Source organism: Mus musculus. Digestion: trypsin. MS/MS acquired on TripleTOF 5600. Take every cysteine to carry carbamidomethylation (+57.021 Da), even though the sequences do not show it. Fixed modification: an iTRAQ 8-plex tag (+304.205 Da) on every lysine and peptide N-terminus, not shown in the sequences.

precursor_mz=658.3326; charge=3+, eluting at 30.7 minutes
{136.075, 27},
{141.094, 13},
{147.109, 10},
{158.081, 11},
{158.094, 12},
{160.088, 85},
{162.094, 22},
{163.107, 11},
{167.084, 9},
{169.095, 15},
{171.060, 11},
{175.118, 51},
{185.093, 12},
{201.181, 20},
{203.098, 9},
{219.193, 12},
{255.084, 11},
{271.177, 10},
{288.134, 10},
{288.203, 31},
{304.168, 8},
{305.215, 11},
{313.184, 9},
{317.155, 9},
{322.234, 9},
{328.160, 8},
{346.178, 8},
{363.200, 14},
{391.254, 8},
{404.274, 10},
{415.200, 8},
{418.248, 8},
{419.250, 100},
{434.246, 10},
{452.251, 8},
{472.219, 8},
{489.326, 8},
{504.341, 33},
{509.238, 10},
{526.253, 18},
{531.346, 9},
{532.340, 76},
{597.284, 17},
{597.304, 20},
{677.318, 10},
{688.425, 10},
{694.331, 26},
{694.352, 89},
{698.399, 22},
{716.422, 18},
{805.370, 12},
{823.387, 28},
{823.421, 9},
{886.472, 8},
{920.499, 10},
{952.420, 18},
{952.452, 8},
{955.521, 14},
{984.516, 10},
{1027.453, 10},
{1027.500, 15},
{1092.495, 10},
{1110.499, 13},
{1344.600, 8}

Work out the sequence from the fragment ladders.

The precursor has m/z 658.3326 and charge 3+, which gives a neutral mass of 1971.976 Da.

y-ion series, C-terminus onward, starting at 19.018 (water plus a proton):
y1 175.118: +156.100 = R
y3 363.200: +188.082 = a gap consistent with S + T
y4 526.253: +163.053 = Y
y5 597.304: +71.051 = A
y6 694.352: +97.048 = P
y7 823.387: +129.035 = E
y? 1110.499: +287.112 = a gap consistent with T + W
y? 1344.600: +234.101 = a gap consistent with A + Y, or F + S, or H + P
Last y ion to whole peptide (MH+): 628.38 = a gap, left open

The b series is read from the N-terminus and starts from a proton (1.007):
b1 419.250: +418.243 = N with the terminal +304.21
b2 532.340: +113.090 = L/I
b4 716.422: +184.082 = a gap consistent with P + S
b6 920.499: +204.077 = a gap consistent with F + G

Across the two ladders, b 532.340 to the complement of y 1344.600: 97.05 = P
Across the two ladders, b 716.422 to the complement of y 1344.600: 87.03 = S
Across the two ladders, b 716.422 to the complement of y 1110.499: 147.07 = F
Across the two ladders, b 920.499 to the complement of y 1110.499: 57.01 = G
Across the two ladders, b 920.499 to the complement of y 823.387: 230.10 = a gap consistent with E + T, or M + V

These steps get as far as NLPSFG[230.10 Da]EPAY[188.082 Da]R, leaving the gaps open. L = Leu or Ile.

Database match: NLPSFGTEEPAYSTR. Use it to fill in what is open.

230.10 Da is TE, whose residues add up to 230.090.
188.082 Da is ST, whose residues add up to 188.080.
Whole peptide: calculated 1971.984 Da, measured 1971.976.

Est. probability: 99%
Matched peaks: 136.08 is imm(Y); 158.09 is y1-NH3; 169.10 is internal PA; 175.12 is y1; 185.09 is internal PS; 346.18 is y3-NH3; 363.20 is y3; 391.25 is a1; 419.25 is b1; 504.34 is a2; 509.24 is y4-NH3; 526.25 is y4; 532.34 is b2; 597.30 is y5; 677.32 is y6-NH3; 688.43 is a4; 694.35 is y6; 716.42 is b4; 805.37 is y7-H2O; 823.39 is y7; 920.50 is b6; 952.45 is y8; 1092.50 is y10-H2O; 1110.50 is y10; 1344.60 is y12